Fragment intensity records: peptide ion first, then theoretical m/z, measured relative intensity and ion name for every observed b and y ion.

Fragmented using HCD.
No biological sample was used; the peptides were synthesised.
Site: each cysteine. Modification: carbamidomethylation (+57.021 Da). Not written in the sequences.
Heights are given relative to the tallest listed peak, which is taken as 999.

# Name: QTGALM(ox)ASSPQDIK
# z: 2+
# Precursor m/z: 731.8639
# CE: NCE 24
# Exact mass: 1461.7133
# m/z | Intensity | assignment
147.113 | 310 | y1
230.114 | 330 | b2
260.197 | 360 | y2
287.135 | 60 | b3
358.172 | 250 | b4
375.224 | 150 | y3
471.256 | 190 | b5
496.740 | 100 | y9²⁺
503.282 | 30 | y4
553.282 | 260 | y10²⁺
588.800 | 30 | y11²⁺
600.335 | 609 | y5
617.311 | 110 | y12²⁺
618.292 | 110 | b6
667.835 | 140 | y13²⁺
687.367 | 549 | y6
689.329 | 90 | b7
774.399 | 719 | y7
776.361 | 60 | b8
845.436 | 999 | y8
863.393 | 70 | b9
992.472 | 889 | y9
1088.504 | 30 | b11
1105.556 | 340 | y10
1176.593 | 60 | y11
1203.531 | 90 | b12
1233.614 | 290 | y12
1316.615 | 60 | b13
1334.662 | 30 | y13
$$$$

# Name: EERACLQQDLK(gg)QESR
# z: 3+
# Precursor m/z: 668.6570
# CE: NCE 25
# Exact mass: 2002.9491
# m/z | Intensity | assignment
175.119 | 130 | y1
262.151 | 470 | y2
380.176 | 100 | b6²⁺
381.199 | 240 | y5²⁺
391.194 | 280 | y3
437.741 | 470 | y6²⁺
444.206 | 310 | b7²⁺
495.254 | 130 | y7²⁺
508.235 | 160 | b8²⁺
519.252 | 999 | y4
559.283 | 300 | y8²⁺
565.748 | 519 | b9²⁺
622.290 | 130 | b10²⁺
646.261 | 260 | b5
743.359 | 270 | b11²⁺
759.345 | 519 | b6
761.390 | 939 | y5
871.910 | 200 | b13²⁺
873.439 | 170 | y13²⁺
874.474 | 470 | y6
887.404 | 500 | b7
989.501 | 619 | y7
1015.463 | 170 | b8
1117.560 | 380 | y8
1130.490 | 400 | b9
1243.574 | 220 | b10
1245.618 | 130 | y9
$$$$

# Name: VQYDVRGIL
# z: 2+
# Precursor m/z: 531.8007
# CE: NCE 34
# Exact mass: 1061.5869
# m/z | Intensity | assignment
132.102 | 40 | y1
228.134 | 280 | b2
409.711 | 20 | b7²⁺
458.309 | 40 | y4
557.377 | 559 | y5
672.404 | 250 | y6
818.416 | 40 | b7
835.467 | 999 | y7
963.526 | 110 | y8
$$$$

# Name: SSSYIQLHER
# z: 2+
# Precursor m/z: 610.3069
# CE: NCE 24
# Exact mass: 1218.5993
# m/z | Intensity | assignment
175.071 | 140 | b2
175.119 | 130 | y1
262.103 | 100 | b3
304.162 | 210 | y2
341.685 | 10 | y5²⁺
398.227 | 120 | y6²⁺
425.167 | 280 | b4
441.220 | 460 | y3
479.759 | 320 | y7²⁺
523.275 | 959 | y8²⁺
538.251 | 170 | b5
554.305 | 450 | y4
566.791 | 240 | y9²⁺
666.309 | 80 | b6
682.363 | 999 | y5
779.393 | 70 | b7
795.447 | 609 | y6
916.452 | 100 | b8
958.510 | 220 | y7
1045.542 | 230 | y8
$$$$

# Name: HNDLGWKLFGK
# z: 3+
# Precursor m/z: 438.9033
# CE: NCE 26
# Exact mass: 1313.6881
# m/z | Intensity | assignment
147.113 | 208 | y1
204.134 | 333 | y2
252.109 | 166 | b2
296.694 | 125 | y5²⁺
351.203 | 333 | y3
367.136 | 999 | b3
389.734 | 125 | y6²⁺
418.245 | 166 | y7²⁺
464.287 | 708 | y4
474.787 | 958 | y8²⁺
480.220 | 166 | b4
482.754 | 208 | b8²⁺
532.300 | 83 | y9²⁺
537.242 | 541 | b5
556.288 | 83 | b9²⁺
584.799 | 83 | b10²⁺
589.322 | 333 | y10²⁺
592.382 | 416 | y5
723.321 | 541 | b6
778.461 | 125 | y6
835.482 | 250 | y7
851.416 | 83 | b7
$$$$

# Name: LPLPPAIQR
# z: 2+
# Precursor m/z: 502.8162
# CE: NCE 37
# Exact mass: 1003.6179
# m/z | Intensity | assignment
175.119 | 60 | y1
211.144 | 430 | b2
292.679 | 220 | y5²⁺
303.178 | 20 | y2
324.228 | 30 | b3
341.206 | 719 | y6²⁺
416.262 | 30 | y3
487.299 | 70 | y4
584.352 | 509 | y5
681.404 | 999 | y6
794.488 | 230 | y7
891.541 | 80 | y8
$$$$

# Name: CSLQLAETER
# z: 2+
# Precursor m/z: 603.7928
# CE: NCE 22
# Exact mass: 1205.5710
# m/z | Intensity | assignment
175.119 | 70 | y1
248.070 | 390 | b2
304.162 | 60 | y2
361.154 | 300 | b3
405.209 | 200 | y3
423.719 | 20 | y7²⁺
480.261 | 110 | y8²⁺
489.213 | 400 | b4
534.252 | 360 | y4
602.297 | 300 | b5
605.289 | 999 | y5
673.334 | 120 | b6
718.373 | 759 | y6
802.376 | 70 | b7
846.432 | 629 | y7
903.424 | 10 | b8
959.516 | 380 | y8
1032.467 | 10 | b9
1046.548 | 70 | y9
$$$$

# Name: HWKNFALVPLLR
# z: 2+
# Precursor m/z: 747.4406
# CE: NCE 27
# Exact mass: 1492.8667
# m/z | Intensity | assignment
175.119 | 90 | y1
288.203 | 10 | y2
324.146 | 999 | b2
452.240 | 100 | b3
498.340 | 320 | y4
566.283 | 40 | b4
585.872 | 110 | y10²⁺
597.408 | 110 | y5
678.911 | 430 | y11²⁺
710.492 | 140 | y6
713.352 | 100 | b5
781.529 | 260 | y7
784.389 | 80 | b6
897.473 | 60 | b7
928.598 | 200 | y8
996.541 | 170 | b8
1042.641 | 579 | y9
1170.736 | 939 | y10
1319.762 | 20 | b11
1356.815 | 120 | y11
$$$$

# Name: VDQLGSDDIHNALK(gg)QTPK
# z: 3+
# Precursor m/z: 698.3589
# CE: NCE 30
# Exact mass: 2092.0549
# m/z | Intensity | assignment
147.113 | 20 | y1
215.103 | 150 | b2
244.166 | 170 | y2
343.161 | 360 | b3
345.213 | 70 | y3
456.245 | 50 | b4
473.272 | 40 | y4
575.820 | 110 | y9²⁺
632.362 | 100 | y10²⁺
689.875 | 70 | y11²⁺
715.410 | 60 | y5
747.389 | 90 | y12²⁺
790.905 | 150 | y13²⁺
810.902 | 120 | b14²⁺
819.416 | 999 | y14²⁺
828.494 | 50 | y6
875.958 | 440 | y15²⁺
899.531 | 60 | y7
939.987 | 50 | y16²⁺
997.500 | 170 | y17²⁺
1013.574 | 120 | y8
1150.633 | 70 | y9
$$$$

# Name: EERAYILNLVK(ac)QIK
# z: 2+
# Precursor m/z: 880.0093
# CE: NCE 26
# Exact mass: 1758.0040
# m/z | Intensity | assignment
147.113 | 170 | y1
260.197 | 170 | y2
388.255 | 170 | y3
415.194 | 30 | b3
495.256 | 80 | b8²⁺
551.798 | 110 | b9²⁺
558.361 | 300 | y4
657.429 | 90 | y5
686.385 | 240 | b11²⁺
750.414 | 270 | b12²⁺
750.967 | 190 | y12²⁺
762.378 | 130 | b6
770.513 | 30 | y6
806.956 | 240 | b13²⁺
815.488 | 999 | y13²⁺
875.462 | 170 | b7
884.556 | 140 | y7
989.505 | 120 | b8
997.640 | 130 | y8
1102.589 | 220 | b9
1110.724 | 40 | y9
1201.658 | 619 | b10
1344.825 | 80 | y11
1371.763 | 360 | b11
1499.822 | 250 | b12
1612.906 | 130 | b13
$$$$

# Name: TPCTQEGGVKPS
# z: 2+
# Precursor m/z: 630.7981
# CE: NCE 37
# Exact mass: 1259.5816
# m/z | Intensity | assignment
199.108 | 70 | b2
203.103 | 999 | y2
331.198 | 180 | y3
359.138 | 90 | b3
460.186 | 50 | b4
544.309 | 50 | y6
580.274 | 100 | y11²⁺
588.245 | 60 | b5
673.352 | 40 | y7
717.287 | 50 | b6
774.309 | 10 | b7
831.330 | 60 | b8
902.458 | 110 | y9
930.399 | 50 | b9
1062.488 | 100 | y10
1159.541 | 20 | y11
$$$$